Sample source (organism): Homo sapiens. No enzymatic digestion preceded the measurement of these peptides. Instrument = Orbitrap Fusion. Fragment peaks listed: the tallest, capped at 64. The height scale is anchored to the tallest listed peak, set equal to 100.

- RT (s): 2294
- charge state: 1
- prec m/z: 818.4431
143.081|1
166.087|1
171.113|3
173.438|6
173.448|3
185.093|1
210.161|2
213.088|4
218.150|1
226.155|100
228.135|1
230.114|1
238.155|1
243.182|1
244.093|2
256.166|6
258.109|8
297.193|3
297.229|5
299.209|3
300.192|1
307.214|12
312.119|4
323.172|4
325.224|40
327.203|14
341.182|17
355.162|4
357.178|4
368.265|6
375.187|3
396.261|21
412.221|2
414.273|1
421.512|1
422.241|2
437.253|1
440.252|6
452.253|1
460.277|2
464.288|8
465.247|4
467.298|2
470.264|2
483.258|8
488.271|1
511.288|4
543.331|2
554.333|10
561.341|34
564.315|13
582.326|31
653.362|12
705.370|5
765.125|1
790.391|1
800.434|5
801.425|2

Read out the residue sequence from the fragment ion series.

Given a precursor m/z of 818.4431 and a charge of 1+, the neutral mass equals 817.436 Da.

Series: y; read from: C-terminus; start: water plus a proton (19.018):
y1 166.087: +147.069 = F
y? 464.288: +298.201 = an unassigned stretch
y? 561.341: +97.053 = P
Spacing between the final y ion and MH+: 257.10 = possibly A + W, or E + Q (order not shown)

b ions read from the N-terminal end; the starting point is a proton (1.007):
b2 143.081: +142.074 = perhaps A + A
b3 258.109: +115.028 = D
b4 355.162: +97.053 = P
b5 483.258: +128.096 = K
b6 582.326: +99.068 = V
b7 653.362: +71.036 = A
Interval from the last b ion to the full peptide (MH+ less H2O): 147.07 = F

These singly charged ions give only part of the sequence: [142.074]DPKVAF.

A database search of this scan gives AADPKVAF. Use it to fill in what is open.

142.074: AA, 142.074 by calculation
Calculated mass 817.433 Da; observed 817.436 Da.

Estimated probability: 0.99
Identified fragments: 325.224 is internal PKV; 561.341 is y5; 582.326 is b6; 396.261 is internal PKVA; 341.182 is internal DPK; 564.315 is b6-H2O; 653.362 is b7; 554.333 is a6; 258.109 is b3; 464.288 is y4; 483.258 is b5; 440.252 is internal DPKV; 800.434 is precursor-H2O; 355.162 is b4; 465.247 is b5-H2O; 299.209 is internal KVA; 412.221 is internal ADPK; 143.081 is b2; 166.087 is y1; 230.114 is a3